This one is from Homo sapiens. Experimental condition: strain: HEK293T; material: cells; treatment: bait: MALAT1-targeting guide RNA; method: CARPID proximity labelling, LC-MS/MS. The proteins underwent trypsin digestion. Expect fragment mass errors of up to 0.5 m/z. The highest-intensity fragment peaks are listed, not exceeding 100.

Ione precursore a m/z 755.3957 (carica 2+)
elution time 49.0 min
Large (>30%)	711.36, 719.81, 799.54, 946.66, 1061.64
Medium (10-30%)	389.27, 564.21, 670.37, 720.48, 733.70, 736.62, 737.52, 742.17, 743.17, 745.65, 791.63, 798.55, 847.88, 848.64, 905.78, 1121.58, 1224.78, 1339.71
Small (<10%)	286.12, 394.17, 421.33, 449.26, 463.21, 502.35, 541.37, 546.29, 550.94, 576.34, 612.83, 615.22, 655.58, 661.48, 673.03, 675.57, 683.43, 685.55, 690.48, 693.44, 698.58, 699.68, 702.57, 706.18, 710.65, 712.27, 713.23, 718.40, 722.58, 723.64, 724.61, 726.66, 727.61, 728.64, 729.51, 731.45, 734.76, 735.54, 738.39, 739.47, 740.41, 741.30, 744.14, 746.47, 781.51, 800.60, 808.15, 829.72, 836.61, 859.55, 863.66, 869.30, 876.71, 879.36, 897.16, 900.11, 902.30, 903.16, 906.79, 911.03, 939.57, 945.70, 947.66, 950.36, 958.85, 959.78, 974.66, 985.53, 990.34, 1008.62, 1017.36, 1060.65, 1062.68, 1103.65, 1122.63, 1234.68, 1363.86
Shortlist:
#1 GIDYDFPSLILQ[+0.9840]K (99%)
Matched intensity: 46% | Bond coverage: 10 of 12 | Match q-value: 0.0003 | Precursor neutral mass: 1508.777 Da
Peak assignments: 799.54 -> y7 | 946.66 -> y8 | 1061.64 -> y9 | 711.36 -> b6 | 1339.71 -> y11 | 1121.58 -> b10 | 564.21 -> b5 | 1224.78 -> y10 | 389.27 -> y3 | 670.37 -> y11^2 | 502.35 -> y4 | 702.57 -> y6 | 800.60 -> y7 M+1 | 546.29 -> b5-18 | 1062.68 -> y9 M+1 | 685.55 -> y6-17 | 1234.68 -> b11 | 286.12 -> b3 | 421.33 -> a4 | 1008.62 -> b9 | 1363.86 -> b12 | 449.26 -> b4 | 947.66 -> y8 M+1 | 712.27 -> b6 M+1 | 781.51 -> y7-18 | 1122.63 -> b10 M+1 | 1103.65 -> b10-18